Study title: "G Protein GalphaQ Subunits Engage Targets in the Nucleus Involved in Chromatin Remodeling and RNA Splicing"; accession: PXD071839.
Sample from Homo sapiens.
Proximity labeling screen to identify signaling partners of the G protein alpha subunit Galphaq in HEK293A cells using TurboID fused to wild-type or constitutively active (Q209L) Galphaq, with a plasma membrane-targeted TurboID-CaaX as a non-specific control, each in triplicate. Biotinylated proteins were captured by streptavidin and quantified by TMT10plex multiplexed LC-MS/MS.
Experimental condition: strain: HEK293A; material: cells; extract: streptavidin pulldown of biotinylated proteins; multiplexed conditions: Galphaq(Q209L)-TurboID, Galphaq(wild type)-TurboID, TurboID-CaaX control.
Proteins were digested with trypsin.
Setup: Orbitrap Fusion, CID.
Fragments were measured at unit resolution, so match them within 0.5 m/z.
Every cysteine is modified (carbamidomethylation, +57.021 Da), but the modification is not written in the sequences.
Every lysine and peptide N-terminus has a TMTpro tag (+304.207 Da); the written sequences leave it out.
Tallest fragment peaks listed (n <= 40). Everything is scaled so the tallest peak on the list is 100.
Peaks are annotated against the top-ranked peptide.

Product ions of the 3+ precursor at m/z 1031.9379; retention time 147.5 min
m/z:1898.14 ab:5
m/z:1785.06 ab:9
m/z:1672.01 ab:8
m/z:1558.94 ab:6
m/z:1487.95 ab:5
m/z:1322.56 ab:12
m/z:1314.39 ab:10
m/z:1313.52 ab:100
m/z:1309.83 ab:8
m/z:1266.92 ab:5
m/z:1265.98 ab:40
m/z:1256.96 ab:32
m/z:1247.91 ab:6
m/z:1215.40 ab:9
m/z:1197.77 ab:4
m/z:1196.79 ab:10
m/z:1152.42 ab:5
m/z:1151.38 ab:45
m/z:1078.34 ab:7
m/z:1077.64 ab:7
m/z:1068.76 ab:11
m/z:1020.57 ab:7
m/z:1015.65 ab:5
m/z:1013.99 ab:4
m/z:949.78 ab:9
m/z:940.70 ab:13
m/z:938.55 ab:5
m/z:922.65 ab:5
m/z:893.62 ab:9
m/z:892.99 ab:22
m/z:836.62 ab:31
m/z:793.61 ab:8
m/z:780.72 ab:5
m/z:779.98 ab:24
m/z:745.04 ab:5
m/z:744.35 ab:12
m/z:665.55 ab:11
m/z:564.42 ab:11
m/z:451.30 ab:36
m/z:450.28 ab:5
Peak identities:
1313.52,b21-H2O++
1151.38,b18++
1265.98,b20++
451.30,y1+
1256.96,b20-H2O++
836.62,b13++
779.98,b12++
892.99,b14++
940.70,y5+
744.35,b11++
1322.56,b21++
665.55,y3+
1068.76,y6+
564.42,y2+
1196.79,y7+
949.78,b15++
1215.40,b19++ or y18-H2O++
1785.06,b14+
793.61,y4+
1309.83,y8+
1672.01,b13+
1077.64,b17++
1558.94,b12+
1487.95,b11+
922.65,y5-H2O+
1898.14,b15+
1197.77,y7+ 13C
1013.99,b16++
Interpretation: AALSSQQQQQLALLLQQFQTLK (firm)
Monoisotopic mass: 3092.7843 Da
Precursor error: +2.4 ppm
Matched intensity: 87%
Source protein: GRB10-interacting GYF protein 2 (GIGYF2, Q6Y7W6)
Measured neutral mass: 3092.792 Da